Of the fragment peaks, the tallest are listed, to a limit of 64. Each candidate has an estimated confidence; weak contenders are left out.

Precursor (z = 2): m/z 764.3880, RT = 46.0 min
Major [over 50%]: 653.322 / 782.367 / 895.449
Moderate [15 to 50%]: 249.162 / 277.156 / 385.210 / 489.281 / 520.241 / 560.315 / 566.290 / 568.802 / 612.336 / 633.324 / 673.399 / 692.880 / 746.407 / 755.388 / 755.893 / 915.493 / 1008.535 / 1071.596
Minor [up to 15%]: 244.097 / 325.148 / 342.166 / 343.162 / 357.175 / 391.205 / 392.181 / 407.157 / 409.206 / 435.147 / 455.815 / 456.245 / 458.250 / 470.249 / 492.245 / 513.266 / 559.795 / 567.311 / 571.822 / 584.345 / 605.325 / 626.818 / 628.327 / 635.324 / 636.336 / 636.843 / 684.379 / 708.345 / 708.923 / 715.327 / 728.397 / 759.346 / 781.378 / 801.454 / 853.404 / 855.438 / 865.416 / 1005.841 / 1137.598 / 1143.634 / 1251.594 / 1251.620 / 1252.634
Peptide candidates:
#1 LYDQLLQ(+0.98)SYQQK, 99%
Modifications: deamidation on Q7
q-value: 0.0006
Source protein: Clusterin (CLU, P17697)
Taxon: Bos taurus
Precursor neutral mass: 1526.761 Da
Residues the ladder does not order: L1-Y2, Y9-K12
Explained peaks: 249.162 [a2]; 277.156 [b2]; 357.175 [int DQL]; 392.181 [b3]; 407.157 [int YDQ]; 492.245 [a4]; 520.241 [b4]; 559.795 [y9-H2O²⁺]; 566.290 [y4]; 568.802 [y9²⁺]; 605.325 [a5]; 633.324 [b5]; 653.322 [y5]; 728.397 [b6-H2O]; 746.407 [b6]; 755.388 [prec-H2O²⁺]; 755.893 [prec-H2O²⁺ 13C]; 782.367 [y6]; 895.449 [y7]; 1008.535 [y8]; 1251.620 [y10]

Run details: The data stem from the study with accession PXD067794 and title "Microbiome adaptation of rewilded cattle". Sampled organism(s): Bos taurus. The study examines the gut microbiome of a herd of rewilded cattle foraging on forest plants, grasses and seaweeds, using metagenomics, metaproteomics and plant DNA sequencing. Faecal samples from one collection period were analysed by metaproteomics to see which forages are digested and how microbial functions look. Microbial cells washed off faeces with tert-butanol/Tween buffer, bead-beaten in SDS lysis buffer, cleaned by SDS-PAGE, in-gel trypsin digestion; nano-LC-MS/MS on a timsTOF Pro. The sample: material: feces; setting: rewilded free-ranging herd, forest and coastal foraging; extract: microbial cell protein, in-gel tryptic digest. The protease here was trypsin. For these measurements the instrument was timsTOF Pro.